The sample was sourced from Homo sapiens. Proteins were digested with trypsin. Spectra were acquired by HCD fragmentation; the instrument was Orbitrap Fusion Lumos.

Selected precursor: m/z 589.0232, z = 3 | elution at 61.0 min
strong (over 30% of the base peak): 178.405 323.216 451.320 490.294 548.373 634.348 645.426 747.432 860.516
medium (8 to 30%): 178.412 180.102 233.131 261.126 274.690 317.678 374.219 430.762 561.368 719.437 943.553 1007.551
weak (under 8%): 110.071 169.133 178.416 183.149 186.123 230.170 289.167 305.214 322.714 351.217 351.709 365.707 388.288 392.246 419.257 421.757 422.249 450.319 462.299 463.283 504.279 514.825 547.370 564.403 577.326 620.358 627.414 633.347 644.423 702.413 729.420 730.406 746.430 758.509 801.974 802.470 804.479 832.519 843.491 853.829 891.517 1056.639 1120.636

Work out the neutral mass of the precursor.
From (m/z − 1.00728) × 3 we get 1764.048 Da.

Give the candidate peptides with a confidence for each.
[TMTpro]-SANGLLM[Oxidation]LPPK[TMTpro] (very high, 99%)

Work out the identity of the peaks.
451.320	y1
548.373	y2
274.690	y2++
645.426	y3
323.216	y3++
758.509	y4
392.246	b1
463.283	b2
577.326	b3
634.348	b4
747.432	b5
860.516	b6
1007.551	b7
1120.636	b8
627.414	y3-H2O
729.420	b5-H2O
730.406	b5-NH3
843.491	b6-NH3
943.553	b7-CH4SO
1056.639	b8-CH4SO
719.437	a5
832.519	a6
233.131	internal LM[Oxidation]-CO
261.126	internal LM[Oxidation]
305.214	intact tag

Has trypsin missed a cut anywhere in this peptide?
Zero missed sites.